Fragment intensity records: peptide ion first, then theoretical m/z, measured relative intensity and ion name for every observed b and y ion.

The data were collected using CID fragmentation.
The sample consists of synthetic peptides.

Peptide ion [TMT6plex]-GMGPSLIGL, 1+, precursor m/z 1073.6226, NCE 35
• 418.232 10 [b2]
• 475.254 11 [b3]
• 572.306 2 [b4]
• 599.376 3 [y6]
• 656.398 2 [y7]
• 659.338 30 [b5]
• 772.422 87 [b6]
• 787.438 3 [y8]
• 885.507 100 [b7]
• 942.528 32 [b8]

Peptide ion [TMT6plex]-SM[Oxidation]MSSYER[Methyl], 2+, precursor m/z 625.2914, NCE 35
• 189.135 34 [y1]
• 317.202 13 [b1]
• 318.177 3 [y2]
• 464.238 7 [b2]
• 481.241 7 [y3]
• 568.273 10 [y4]
• 655.305 17 [y5]
• 682.310 11 [b4]
• 769.342 15 [b5]
• 786.345 12 [y6]
• 932.406 20 [b6]
• 933.380 19 [y7]
• 1061.448 100 [b7]

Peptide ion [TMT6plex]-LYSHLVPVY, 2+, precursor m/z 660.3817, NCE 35
• 281.150 1 [y2]
• 365.708 3 [b4^2]
• 378.202 41 [y3]
• 422.250 5 [b5^2]
• 471.784 15 [b6^2]
• 477.271 3 [y4]
• 520.311 5 [b7^2]
• 569.845 23 [b8^2]
• 730.409 2 [b4]
• 843.493 7 [b5]
• 942.561 100 [b6]

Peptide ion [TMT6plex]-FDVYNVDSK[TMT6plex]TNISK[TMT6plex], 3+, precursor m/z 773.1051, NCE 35
• 376.276 4 [y1]
• 377.239 4 [b1]
• 463.308 9 [y2]
• 492.266 23 [b2]
• 574.874 3 [y6^2]
• 576.392 4 [y3]
• 591.334 6 [b3]
• 618.390 100 [y7^2]
• 675.903 5 [y8^2]
• 690.435 5 [y4]
• 725.438 3 [y9^2]
• 754.397 4 [b4]
• 763.916 4 [b9^2]
• 782.459 3 [y10^2]
• 791.482 6 [y5]
• 814.440 3 [b10^2]
• 863.991 12 [y11^2]
• 868.440 4 [b5]
• 871.462 11 [b11^2]
• 913.525 33 [y12^2]
• 928.004 9 [b12^2]
• 967.509 3 [b6]
• 971.038 12 [y13^2]
• 1082.536 74 [b7]
• 1235.772 1 [y7]
• 1350.799 1 [y8]

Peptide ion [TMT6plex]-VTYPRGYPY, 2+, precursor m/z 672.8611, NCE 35
• 279.134 48 [y2]
• 328.164 2 [y5^2]
• 329.239 29 [b1]
• 423.755 44 [b5^2]
• 430.286 19 [b2]
• 442.197 2 [y3]
• 452.266 15 [b6^2]
• 533.798 41 [b7^2]
• 582.324 29 [b8^2]
• 593.350 39 [b3]
• 655.320 4 [y5]
• 690.402 2 [b4]
• 752.373 30 [y6]
• 846.503 5 [b5]
• 903.525 2 [b6]
• 915.436 23 [y7]
• 1016.484 100 [y8]
• 1066.588 10 [b7]

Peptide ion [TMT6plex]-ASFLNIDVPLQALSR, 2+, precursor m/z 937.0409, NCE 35
• 301.207 3 [b1]
• 388.239 6 [b2]
• 446.272 1 [y4]
• 535.308 12 [b3]
• 574.331 1 [y5]
• 648.392 12 [b4]
• 762.435 23 [b5]
• 784.468 36 [y7]
• 875.519 15 [b6]
• 883.536 100 [y8]
• 990.546 88 [b7]
• 998.563 22 [y9]
• 1089.614 33 [b8]
• 1111.647 10 [y10]
• 1225.690 21 [y11]
• 1299.751 2 [b10]
• 1338.774 12 [y12]
• 1427.810 2 [b11]
• 1485.842 6 [y13]
• 1498.847 1 [b12]
• 1572.874 10 [y14]
• 1611.931 1 [b13]
• 1698.963 2 [b14]

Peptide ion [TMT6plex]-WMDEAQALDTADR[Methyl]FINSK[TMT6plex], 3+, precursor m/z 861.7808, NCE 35
• 376.276 7 [y1]
• 416.250 8 [b1]
• 463.308 6 [y2]
• 504.314 38 [y6^2]
• 547.290 6 [b2]
• 561.827 2 [y7^2]
• 577.351 14 [y3]
• 597.346 2 [y8^2]
• 647.869 100 [y9^2]
• 662.317 47 [b3]
• 690.435 14 [y4]
• 705.383 7 [y10^2]
• 761.925 3 [y11^2]
• 791.360 20 [b4]
• 797.444 5 [y12^2]
• 837.503 22 [y5]
• 873.920 3 [b13^2]
• 896.991 19 [y14^2]
• 947.454 2 [b14^2]
• 961.513 71 [y15^2]
• 990.455 16 [b6]
• 1003.996 2 [b15^2]
• 1007.620 6 [y6]
• 1019.026 17 [y16^2]
• 1061.492 17 [b7]
• 1084.546 27 [y17^2]
• 1104.533 4 [b17^2]
• 1122.647 2 [y7]
• 1174.576 9 [b8]
• 1193.684 1 [y8]
• 1289.603 31 [b9]
• 1294.732 4 [y9]
• 1390.651 2 [b10]
• 1409.759 1 [y10]
• 1461.688 2 [b11]
• 1576.715 13 [b12]

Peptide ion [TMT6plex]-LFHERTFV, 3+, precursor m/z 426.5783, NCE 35
• 265.155 3 [y2]
• 314.194 36 [b3^2]
• 343.254 10 [b1]
• 378.716 94 [b4^2]
• 394.706 28 [y6^2]
• 456.766 12 [b5^2]
• 468.240 2 [y7^2]
• 490.323 69 [b2]
• 507.290 19 [b6^2]
• 522.303 18 [y4]
• 580.824 100 [b7^2]
• 627.382 3 [b3]
• 651.346 56 [y5]
• 756.424 1 [b4]
• 788.405 3 [y6]

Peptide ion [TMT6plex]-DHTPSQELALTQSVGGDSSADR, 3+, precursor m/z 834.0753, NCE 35
• 448.215 6 [y4]
• 512.748 9 [b7^2]
• 535.247 12 [y5]
• 569.291 24 [b8^2]
• 583.304 6 [b3]
• 590.265 6 [y12^2]
• 604.809 55 [b9^2]
• 650.274 9 [y6]
• 661.351 42 [b10^2]
• 707.295 48 [y7]
• 711.875 33 [b11^2]
• 764.317 100 [y8]
• 767.389 12 [b5]
• 775.904 58 [b12^2]
• 803.389 9 [y16^2]
• 819.420 55 [b13^2]
• 863.385 33 [y9]
• 868.954 24 [b14^2]
• 897.465 79 [b15^2]
• 925.976 30 [b16^2]
• 950.417 45 [y10]
• 983.489 27 [b17^2]
• 1024.490 3 [b7]
• 1027.005 15 [b18^2]
• 1070.521 15 [b19^2]
• 1078.476 21 [y11]
• 1106.040 33 [b20^2]
• 1137.574 6 [b8]
• 1163.553 15 [b21^2]
• 1179.524 24 [y12]
• 1208.611 6 [b9]
• 1292.608 9 [y13]
• 1321.695 6 [b10]
• 1363.645 6 [y14]

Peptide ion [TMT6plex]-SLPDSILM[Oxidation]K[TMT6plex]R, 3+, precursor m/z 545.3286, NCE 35
• 496.810 100 [y6^2]
• 642.366 80 [b4]
• 729.398 10 [b5]
• 730.433 10 [b9^2]

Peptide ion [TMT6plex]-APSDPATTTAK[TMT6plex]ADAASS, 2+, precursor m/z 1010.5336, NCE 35
• 301.207 6 [b1]
• 485.292 1 [b3]
• 600.319 100 [b4]
• 750.427 13 [b11^2]
• 768.409 2 [b6]
• 785.946 7 [b12^2]
• 843.459 77 [b13^2]
• 860.434 13 [y16^2]
• 869.457 2 [b7]
• 878.478 11 [y7]
• 914.496 24 [b15^2]
• 949.515 14 [y8]
• 958.012 16 [b16^2]
• 970.504 3 [b8]
• 1050.563 3 [y9]
• 1071.552 1 [b9]
• 1142.589 2 [b10]
• 1151.611 5 [y10]
• 1252.658 3 [y11]
• 1420.748 74 [y13]
• 1535.775 1 [y14]
• 1719.860 7 [y16]